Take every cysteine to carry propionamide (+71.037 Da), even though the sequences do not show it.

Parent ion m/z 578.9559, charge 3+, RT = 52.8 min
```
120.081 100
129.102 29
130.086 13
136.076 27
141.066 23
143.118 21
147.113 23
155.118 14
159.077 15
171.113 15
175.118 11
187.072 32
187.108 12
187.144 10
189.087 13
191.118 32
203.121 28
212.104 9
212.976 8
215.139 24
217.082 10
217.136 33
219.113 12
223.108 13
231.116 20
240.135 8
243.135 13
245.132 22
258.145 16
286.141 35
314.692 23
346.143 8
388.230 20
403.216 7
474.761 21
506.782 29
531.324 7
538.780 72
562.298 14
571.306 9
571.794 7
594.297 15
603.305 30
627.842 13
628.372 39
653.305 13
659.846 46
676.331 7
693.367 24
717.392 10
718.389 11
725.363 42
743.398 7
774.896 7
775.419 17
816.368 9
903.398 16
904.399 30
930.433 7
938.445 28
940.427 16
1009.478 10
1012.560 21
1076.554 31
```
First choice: ADVMLEPFRPGVM[Oxidation]EK, probability 99%
Modifications: oxidation on M13 | Intensity explained: 47% | Bond coverage: 7 of 14 | Measured neutral mass: 1733.846 Da | Residues the ladder does not order: A1-D2, P7-R9, P10-E14
Fragment ions: [(147.11, "y1"), (676.33, "y6"), (1076.55, "y9"), (538.78, "y9(2+)"), (603.31, "y10(2+)"), (659.85, "y11(2+)"), (725.36, "y12(2+)"), (774.90, "y13(2+)"), (187.07, "b2"), (286.14, "b3"), (129.10, "y1-18"), (130.09, "y1-17"), (1012.56, "y9-64"), (506.78, "y9-64(2+)"), (571.31, "y10-64(2+)"), (594.30, "y10-18(2+)"), (627.84, "y11-64(2+)"), (693.37, "y12-64(2+)"), (159.08, "a2"), (258.15, "a3"), (346.14, "int(DVM)"), (120.08, "F immonium")]
Probable co-eluting peptide: TKYPNLISYSYMPR [z=3] - y1 175.12, y5 653.31, b6 717.39, y6 816.37, y7 903.40

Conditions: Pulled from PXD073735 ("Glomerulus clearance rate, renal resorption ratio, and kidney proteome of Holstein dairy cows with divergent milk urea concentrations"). The sample was prepared from Bos taurus. Proteins were cut into peptides with trypsin. Mass spectrometer used: Q Exactive HF.